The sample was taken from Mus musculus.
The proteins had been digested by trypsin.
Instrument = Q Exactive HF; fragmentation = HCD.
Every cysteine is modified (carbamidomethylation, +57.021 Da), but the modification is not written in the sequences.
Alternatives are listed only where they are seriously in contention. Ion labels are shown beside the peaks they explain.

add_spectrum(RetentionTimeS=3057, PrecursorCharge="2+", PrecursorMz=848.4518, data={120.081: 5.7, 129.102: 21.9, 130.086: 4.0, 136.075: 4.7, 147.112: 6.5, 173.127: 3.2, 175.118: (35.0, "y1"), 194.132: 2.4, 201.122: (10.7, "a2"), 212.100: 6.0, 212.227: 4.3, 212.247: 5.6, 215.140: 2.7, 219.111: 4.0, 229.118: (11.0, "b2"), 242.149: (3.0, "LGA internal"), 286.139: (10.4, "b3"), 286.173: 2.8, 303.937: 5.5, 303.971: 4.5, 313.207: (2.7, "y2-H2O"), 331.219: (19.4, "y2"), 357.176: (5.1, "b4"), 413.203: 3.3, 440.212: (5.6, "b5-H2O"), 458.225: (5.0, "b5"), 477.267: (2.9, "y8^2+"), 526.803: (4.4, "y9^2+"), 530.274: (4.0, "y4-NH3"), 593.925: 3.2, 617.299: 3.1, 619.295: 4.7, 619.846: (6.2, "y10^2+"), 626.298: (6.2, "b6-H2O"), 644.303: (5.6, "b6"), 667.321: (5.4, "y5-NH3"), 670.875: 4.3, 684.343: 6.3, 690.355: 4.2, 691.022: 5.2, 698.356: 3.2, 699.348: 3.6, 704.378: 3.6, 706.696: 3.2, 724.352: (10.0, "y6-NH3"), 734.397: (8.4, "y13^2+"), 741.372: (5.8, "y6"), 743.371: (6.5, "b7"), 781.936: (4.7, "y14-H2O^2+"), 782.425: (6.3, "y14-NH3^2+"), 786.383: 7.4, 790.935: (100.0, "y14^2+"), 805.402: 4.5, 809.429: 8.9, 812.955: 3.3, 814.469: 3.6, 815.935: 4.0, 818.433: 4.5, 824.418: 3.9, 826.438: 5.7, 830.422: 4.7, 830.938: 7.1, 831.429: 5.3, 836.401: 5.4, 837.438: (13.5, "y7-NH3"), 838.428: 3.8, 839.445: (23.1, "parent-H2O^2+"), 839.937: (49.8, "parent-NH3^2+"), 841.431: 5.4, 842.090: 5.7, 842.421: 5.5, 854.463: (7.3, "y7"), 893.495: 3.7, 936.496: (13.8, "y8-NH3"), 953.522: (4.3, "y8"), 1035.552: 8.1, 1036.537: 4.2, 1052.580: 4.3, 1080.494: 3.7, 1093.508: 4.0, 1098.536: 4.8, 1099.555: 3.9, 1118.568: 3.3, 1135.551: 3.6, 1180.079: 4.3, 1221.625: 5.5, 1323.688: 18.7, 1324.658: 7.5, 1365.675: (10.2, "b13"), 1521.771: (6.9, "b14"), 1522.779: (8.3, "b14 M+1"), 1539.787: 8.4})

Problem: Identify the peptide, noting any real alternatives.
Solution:
1. DLGATWVVLGHSERR | very high, 99%

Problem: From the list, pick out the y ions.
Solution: y1, y2, y6, y7, y8, y9, y10, y13 and y14.

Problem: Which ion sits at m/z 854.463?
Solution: What appears at m/z 854.463 is y7, namely the last 7 residues (LGHSERR), charge 1+.